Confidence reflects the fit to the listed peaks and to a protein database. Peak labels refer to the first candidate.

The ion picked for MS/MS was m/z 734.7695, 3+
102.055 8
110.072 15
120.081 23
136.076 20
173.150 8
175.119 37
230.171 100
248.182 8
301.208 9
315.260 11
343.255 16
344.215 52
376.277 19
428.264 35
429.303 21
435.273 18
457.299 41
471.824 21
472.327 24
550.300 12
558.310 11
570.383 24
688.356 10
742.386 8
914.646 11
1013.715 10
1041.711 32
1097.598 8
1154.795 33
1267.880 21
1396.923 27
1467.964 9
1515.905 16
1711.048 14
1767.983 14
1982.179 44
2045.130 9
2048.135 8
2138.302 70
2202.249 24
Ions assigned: immonium E (102.06) | y1 (175.12) | tag ion (230.17) | a1 (315.26) | b1 (343.26) | y4-CH4SO (428.26) | b4++ (471.82) | b4++ 13C (472.33) | y7-CH4SO (742.39) | a5 (1013.72) | b5 (1041.71) | y10-CH4SO (1097.60) | b6 (1154.80) | b7 (1267.88) | b8 (1396.92) | b9 (1467.96) | b11 (1711.05)
Peptide candidates: {"(tmt)-IIK(tmt)EVLLEAQDM(ox)AVR": "99%"}
Calculated monoisotopic mass: 2201.2859 Da | Precursor error: +0.3 ppm | Share of listed intensity explained: 46% | Backbone bonds with an ion: 9 of 14 | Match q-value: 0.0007 | Source protein: Large ribosomal subunit protein uL22m (MRPL22, Q9NWU5) | Protein positions: 110-124

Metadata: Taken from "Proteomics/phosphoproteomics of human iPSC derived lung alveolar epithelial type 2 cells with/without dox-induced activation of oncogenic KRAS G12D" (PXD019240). Source organism: Homo sapiens. Sample conditions: strain: iPSC line with NKX2-1 GFP and SFTPC tdTomato reporters; material: iPSC-derived alveolar epithelial type 2 cells; genotype: doxycycline-inducible KRAS G12D in AAVS1; extract: whole proteome; tmt mix: doxycycline vs vehicle. Protein digestion was performed with trypsin. Which instrument? Q Exactive HF-X. These are deconvoluted peaks, so an ion of higher charge, the precursor included, can appear at its 1+ m/z.